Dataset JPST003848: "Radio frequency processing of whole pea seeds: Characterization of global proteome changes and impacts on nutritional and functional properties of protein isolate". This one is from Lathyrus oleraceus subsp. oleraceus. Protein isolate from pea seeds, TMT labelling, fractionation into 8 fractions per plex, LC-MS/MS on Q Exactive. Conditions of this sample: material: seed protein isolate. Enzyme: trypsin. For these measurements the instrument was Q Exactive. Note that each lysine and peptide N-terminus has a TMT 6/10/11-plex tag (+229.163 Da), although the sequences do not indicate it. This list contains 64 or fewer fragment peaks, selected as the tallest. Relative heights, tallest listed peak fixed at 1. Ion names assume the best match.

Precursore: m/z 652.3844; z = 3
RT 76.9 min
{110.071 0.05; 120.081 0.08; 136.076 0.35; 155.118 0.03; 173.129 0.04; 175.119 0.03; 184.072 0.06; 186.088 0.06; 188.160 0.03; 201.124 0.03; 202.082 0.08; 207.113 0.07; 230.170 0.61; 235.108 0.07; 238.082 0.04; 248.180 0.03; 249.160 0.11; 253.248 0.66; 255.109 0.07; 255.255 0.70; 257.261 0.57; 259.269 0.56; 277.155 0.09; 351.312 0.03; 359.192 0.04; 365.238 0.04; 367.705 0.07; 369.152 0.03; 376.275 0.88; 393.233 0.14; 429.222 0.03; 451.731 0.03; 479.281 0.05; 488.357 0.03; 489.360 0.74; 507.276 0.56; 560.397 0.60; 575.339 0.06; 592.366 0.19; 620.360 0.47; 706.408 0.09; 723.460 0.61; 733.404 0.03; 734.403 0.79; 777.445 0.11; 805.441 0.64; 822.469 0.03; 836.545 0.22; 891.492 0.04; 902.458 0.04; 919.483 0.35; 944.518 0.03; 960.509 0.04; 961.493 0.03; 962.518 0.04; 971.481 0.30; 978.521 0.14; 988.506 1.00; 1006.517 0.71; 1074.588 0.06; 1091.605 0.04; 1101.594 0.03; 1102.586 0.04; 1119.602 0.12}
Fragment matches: y1 +K (376.275); y2 +L (489.360); y3 +A (560.397); y4 +Y (723.460); y5 +I (836.545); b1 +Y (393.233); b2 +N (507.276); b3 +L (620.360); b4 +N (734.403); b5 +A (805.441); b6 +N (919.483); b7 +S (1006.517); b8 +I (1119.602); b6-NH3 (902.458); b7-H2O (988.506); b8-H2O (1101.594); a1 (365.238); a2 (479.281); a3 (592.366); a4 (706.408); a5 (777.445); a6 (891.492); a7 (978.521); a8 (1091.605); internal SI-CO (173.129); internal NS-H2O (184.072); internal NA (186.088); internal SI (201.124); internal NS (202.082); internal YA-CO (207.113); internal YA (235.108); internal IY-CO (249.160); internal IY (277.155); imm. Y (136.076); intact tag (230.170)
Peptide call: YNLNANSIIYALK
Confidence: very high
Modifications: only the fixed ones; Precursor error: +1.0 ppm; Backbone bonds with an ion: 12 of 12; Observed mass: 1954.131 Da